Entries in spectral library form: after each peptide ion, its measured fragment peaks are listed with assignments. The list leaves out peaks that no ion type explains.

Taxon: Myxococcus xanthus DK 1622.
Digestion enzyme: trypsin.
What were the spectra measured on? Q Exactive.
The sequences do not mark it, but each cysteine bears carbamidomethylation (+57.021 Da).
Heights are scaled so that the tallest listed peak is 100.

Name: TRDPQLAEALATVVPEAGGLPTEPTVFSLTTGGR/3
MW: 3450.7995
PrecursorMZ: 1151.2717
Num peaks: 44
298.140 13 internal PEA
298.174 3 internal PTV
310.139 6 internal PTE-H2O
328.150 7 internal PTE
339.203 8 internal PQL
412.181 7 internal PEAGG
456.233 6 b(8)^2
491.259 3 y(5)
491.749 13 b(9)^2
525.266 18 internal PEAGGL
548.293 8 b(10)^2
568.311 3 y(11)^2
583.810 7 b(11)^2
625.333 21 b(12)-H2O^2
634.346 8 b(12)^2
674.866 12 b(13)-H2O^2
691.371 6 y(7)
731.875 17 y(14)^2
782.408 3 b(7)
838.448 15 y(8)
911.452 9 b(8)
982.496 10 b(9)
994.007 8 y(20)^2
1095.577 7 b(10)
1135.612 32 y(11)
1166.605 3 b(11)
1249.647 7 b(12)-H2O
1264.652 5 y(12)
1267.652 6 b(12)
1307.699 3 b(26)^2
1338.727 6 a(13)
1365.692 3 y(13)
1366.732 19 b(13)
1437.799 11 a(14)
1444.747 6 y(14)-H2O
1462.753 100 y(14)
1465.794 70 b(14)
1632.857 6 y(16)
1689.880 11 y(17)
1762.930 5 b(17)
1962.064 3 a(20)
1987.023 34 y(20)
1990.043 16 b(20)
2087.082 7 b(21)
Reliability: 99%

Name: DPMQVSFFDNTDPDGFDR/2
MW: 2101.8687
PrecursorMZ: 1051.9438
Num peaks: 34
175.119 24 y(1)
185.092 11 a(2)
200.139 7 internal QV-CO
201.105 3 internal PM-CO
213.087 19 b(2)
228.134 8 internal QV
229.100 7 internal PM
260.107 13 internal MQ
290.148 3 y(2)
315.165 2 internal QVS
326.116 12 b(3)-H2O
344.127 21 b(3)
357.159 26 internal PMQ
454.174 3 b(4)-H2O
456.229 7 internal PMQV
472.185 54 b(4)
494.235 53 y(4)
543.260 4 a(5)
571.255 28 b(5)
640.274 4 b(6)-H2O
658.290 7 b(6)
706.314 100 y(6)
787.344 3 b(7)-H2O
805.350 3 b(7)
821.341 4 y(7)
922.394 3 y(8)
1036.427 17 y(9)
1151.458 19 y(10)
1298.525 27 y(11)
1445.608 18 y(12)
1515.607 3 y(13)-NH3
1532.627 49 y(13)
1631.706 24 y(14)
1742.743 3 y(15)-NH3
Reliability: 99%

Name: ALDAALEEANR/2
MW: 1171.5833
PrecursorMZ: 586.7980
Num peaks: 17
84.045 12 imm. E-H2O
86.097 100 imm. L/I
112.087 7 imm. R-NH3
157.134 40 a(2)
158.092 10 y(1)-NH3
175.119 36 y(1)
185.129 19 b(2)
258.108 10 internal DAA
272.134 4 y(2)-NH3
300.155 21 b(3)
371.192 3 b(4)
442.226 5 b(5)
618.286 17 y(5)
731.364 19 y(6)
802.400 15 y(7)
873.444 9 y(8)
988.462 16 y(9)
Reliability: 99%

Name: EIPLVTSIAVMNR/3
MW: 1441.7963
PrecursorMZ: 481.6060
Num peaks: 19
104.053 10 imm. M
112.087 7 imm. R-NH3
158.093 7 y(1)-NH3
175.119 56 y(1)
215.139 95 a(2)
225.124 8 b(2)-H2O
243.134 15 b(2)
272.135 19 y(2)-NH3
289.161 9 y(2)
310.213 39 internal PLV
403.174 6 y(3)-NH3
411.259 10 internal PLVT
420.202 80 y(3)
519.273 83 y(4)
590.307 100 y(5)
703.398 9 y(6)
790.421 19 y(7)
891.464 22 y(8)
990.534 18 y(9)
Reliability: 99%